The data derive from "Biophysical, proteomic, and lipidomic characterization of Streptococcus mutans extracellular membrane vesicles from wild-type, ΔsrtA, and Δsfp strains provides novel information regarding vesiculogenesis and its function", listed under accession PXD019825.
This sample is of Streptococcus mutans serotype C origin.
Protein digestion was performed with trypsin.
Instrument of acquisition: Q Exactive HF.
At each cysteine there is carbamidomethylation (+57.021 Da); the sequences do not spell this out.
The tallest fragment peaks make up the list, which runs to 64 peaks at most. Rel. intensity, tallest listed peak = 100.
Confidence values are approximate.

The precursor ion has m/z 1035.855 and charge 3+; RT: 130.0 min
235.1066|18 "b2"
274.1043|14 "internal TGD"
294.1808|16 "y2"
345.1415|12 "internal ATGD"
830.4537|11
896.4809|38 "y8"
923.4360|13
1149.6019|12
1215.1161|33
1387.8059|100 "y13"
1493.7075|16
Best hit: YATGDAVMLMDGDLQHPPALIPSFVTAFK (60%)